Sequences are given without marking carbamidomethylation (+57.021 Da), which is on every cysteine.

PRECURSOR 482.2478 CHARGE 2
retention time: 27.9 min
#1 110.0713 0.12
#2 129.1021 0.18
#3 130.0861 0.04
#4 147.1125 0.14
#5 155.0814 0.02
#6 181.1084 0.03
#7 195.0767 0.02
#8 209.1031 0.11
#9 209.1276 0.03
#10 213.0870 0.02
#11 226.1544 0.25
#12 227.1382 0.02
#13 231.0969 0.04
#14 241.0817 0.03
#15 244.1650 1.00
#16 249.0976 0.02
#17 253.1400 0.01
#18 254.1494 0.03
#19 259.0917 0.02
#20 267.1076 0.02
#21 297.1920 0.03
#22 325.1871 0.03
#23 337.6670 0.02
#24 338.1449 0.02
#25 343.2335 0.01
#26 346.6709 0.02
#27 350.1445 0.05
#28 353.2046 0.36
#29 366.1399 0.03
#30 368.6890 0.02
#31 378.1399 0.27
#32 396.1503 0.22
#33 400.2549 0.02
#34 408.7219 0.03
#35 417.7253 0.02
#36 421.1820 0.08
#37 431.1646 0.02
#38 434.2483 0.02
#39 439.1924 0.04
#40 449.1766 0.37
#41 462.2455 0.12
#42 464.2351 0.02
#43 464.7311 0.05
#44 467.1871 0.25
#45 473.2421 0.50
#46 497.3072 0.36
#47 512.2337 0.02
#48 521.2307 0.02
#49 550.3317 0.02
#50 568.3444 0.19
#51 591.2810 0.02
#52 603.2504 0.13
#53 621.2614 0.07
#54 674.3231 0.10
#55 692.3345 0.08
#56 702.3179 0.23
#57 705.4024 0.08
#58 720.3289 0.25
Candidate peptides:
1. EEHAPGVPK, 0.99
Modified residues: none; Chemical formula: C42H66N12O14; Monoisotopic mass: 962.4821 Da; Matched intensity: 89%; Order not fixed by the main ion series: none
Assignments:
#1 110.0713 0.12 "imm H"
#2 129.1021 0.18 "y1-H2O"
#3 130.0861 0.04 "y1-NH3"
#4 147.1125 0.14 "y1"
#5 155.0814 0.02 "int PG"
#6 181.1084 0.03 "int HA-CO"
#7 195.0767 0.02 "?"
#8 209.1031 0.11 "int HA"
#9 209.1276 0.03 "?"
#10 213.0870 0.02 "?"
#11 226.1544 0.25 "y2-H2O"
#12 227.1382 0.02 "y2-NH3"
#13 231.0969 0.04 "a2"
#14 241.0817 0.03 "b2-H2O"
#15 244.1650 1.00 "y2"
#16 249.0976 0.02 "int EH-H2O"
#17 253.1400 0.01 "?"
#18 254.1494 0.03 "int PGV"
#19 259.0917 0.02 "b2"
#20 267.1076 0.02 "int EH"
#21 297.1920 0.03 "?"
#22 325.1871 0.03 "int APGV"
#23 337.6670 0.02 "?"
#24 338.1449 0.02 "int EHA"
#25 343.2335 0.01 "y3"
#26 346.6709 0.02 "?"
#27 350.1445 0.05 "?"
#28 353.2046 0.36 "y7++"
#29 366.1399 0.03 "?"
#30 368.6890 0.02 "?"
#31 378.1399 0.27 "b3-H2O"
#32 396.1503 0.22 "b3"
#33 400.2549 0.02 "y4"
#34 408.7219 0.03 "y8-H2O++"
#35 417.7253 0.02 "y8++"
#36 421.1820 0.08 "?"
#37 431.1646 0.02 "?"
#38 434.2483 0.02 "?"
#39 439.1924 0.04 "a4"
#40 449.1766 0.37 "b4-H2O"
#41 462.2455 0.12 "?"
#42 464.2351 0.02 "?"
#43 464.7311 0.05 "?"
#44 467.1871 0.25 "b4"
#45 473.2421 0.50 "p-H2O++"
#46 497.3072 0.36 "y5"
#47 512.2337 0.02 "?"
#48 521.2307 0.02 "?"
#49 550.3317 0.02 "?"
#50 568.3444 0.19 "y6"
#51 591.2810 0.02 "?"
#52 603.2504 0.13 "b6-H2O"
#53 621.2614 0.07 "b6"
#54 674.3231 0.10 "?"
#55 692.3345 0.08 "a7"
#56 702.3179 0.23 "b7-H2O"
#57 705.4024 0.08 "y7"
#58 720.3289 0.25 "b7"

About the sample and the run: The biological source of the sample is Homo sapiens. Peptides were fragmented with HCD.